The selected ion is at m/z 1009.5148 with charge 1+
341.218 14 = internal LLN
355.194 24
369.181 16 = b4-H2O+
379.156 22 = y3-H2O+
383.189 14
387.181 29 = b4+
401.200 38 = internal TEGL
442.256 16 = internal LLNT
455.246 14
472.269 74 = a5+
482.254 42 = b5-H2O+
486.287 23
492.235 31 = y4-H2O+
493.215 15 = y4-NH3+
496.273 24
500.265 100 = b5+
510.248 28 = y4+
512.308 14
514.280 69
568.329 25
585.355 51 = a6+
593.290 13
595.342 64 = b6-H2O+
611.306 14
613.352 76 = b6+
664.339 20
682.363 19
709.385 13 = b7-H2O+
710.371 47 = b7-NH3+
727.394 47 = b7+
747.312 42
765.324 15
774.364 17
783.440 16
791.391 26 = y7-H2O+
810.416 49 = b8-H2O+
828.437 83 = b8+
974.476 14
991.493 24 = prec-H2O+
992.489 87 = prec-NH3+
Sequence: VTEGLLNTY (prob. 90%); alternatively SPTTIQVTY (prob. 5%)
More than one peptide fits the precursor and some of the fragments.
Modified residues: none | Molecular formula: C45H72N10O16 | Calculated monoisotopic mass: 1008.5128 Da | Bonds covered: 5 of 8 | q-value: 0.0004 | Protein: Neurolysin, mitochondrial (NLN, Q9BYT8) | Species: Homo sapiens

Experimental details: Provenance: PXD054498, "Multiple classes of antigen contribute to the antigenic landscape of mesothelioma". The sample was prepared from Homo sapiens. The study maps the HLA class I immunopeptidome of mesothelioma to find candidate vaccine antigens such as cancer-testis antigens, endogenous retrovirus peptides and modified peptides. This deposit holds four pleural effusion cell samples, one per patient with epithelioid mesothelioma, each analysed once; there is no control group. Recorded for this sample: material: pleural effusion cells; clinical group: epithelioid malignant pleural mesothelioma; extract: HLA class I peptides (W6/32 immunoprecipitation). No protease was used to prepare these peptides. Run on Bruker Daltonics timsTOF series.